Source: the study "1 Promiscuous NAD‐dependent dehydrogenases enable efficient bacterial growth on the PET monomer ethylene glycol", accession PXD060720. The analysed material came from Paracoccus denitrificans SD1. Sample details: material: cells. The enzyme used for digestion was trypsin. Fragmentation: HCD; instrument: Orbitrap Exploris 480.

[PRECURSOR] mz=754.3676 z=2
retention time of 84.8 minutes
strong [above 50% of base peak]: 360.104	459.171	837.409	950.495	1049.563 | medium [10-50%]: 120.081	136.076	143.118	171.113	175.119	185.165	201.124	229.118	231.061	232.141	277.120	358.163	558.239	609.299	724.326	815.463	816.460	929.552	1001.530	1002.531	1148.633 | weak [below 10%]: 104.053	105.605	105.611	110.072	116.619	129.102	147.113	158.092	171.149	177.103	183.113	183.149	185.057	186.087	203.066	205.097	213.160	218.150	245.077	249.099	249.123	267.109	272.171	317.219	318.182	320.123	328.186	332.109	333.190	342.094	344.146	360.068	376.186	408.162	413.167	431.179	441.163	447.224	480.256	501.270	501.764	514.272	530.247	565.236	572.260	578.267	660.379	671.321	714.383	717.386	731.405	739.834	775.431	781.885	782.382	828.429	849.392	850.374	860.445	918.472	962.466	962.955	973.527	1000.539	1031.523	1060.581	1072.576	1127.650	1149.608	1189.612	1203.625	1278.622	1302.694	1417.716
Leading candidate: DDEVVLIDEFTGR
Match probability: 0.99
Mods: none
Share of listed intensity explained: 65%
Bonds covered: 11 of 12
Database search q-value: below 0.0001
Source protein: Protein translocase subunit SecA (secA, A1B592)
Residues: 320-332
Order not shown by the fragments: none
Peak annotations: Imm-F = 120.08 | y1-17 = 158.09 | y1 = 175.12 | VL-28 internal = 185.17 | EV-28 internal = 201.12 | a2 = 203.07 | VL internal = 213.16 | EV internal = 229.12 | b2 = 231.06 | y2 = 232.14 | DE internal = 245.08 | FT internal = 249.12 | EF internal = 277.12 | EVV internal = 328.19 | a3 = 332.11 | y3 = 333.19 | b3-18 = 342.09 | DEV internal = 344.15 | IDE internal = 358.16 | b3 = 360.10 | a4 = 431.18 | b4-18 = 441.16 | b4 = 459.17 | y4 = 480.26 | a5 = 530.25 | b5 = 558.24 | y5 = 609.30 | b6 = 671.32 | y6 = 724.33 | y7 = 837.41 | y8 = 950.50 | y9 = 1049.56 | y10 = 1148.63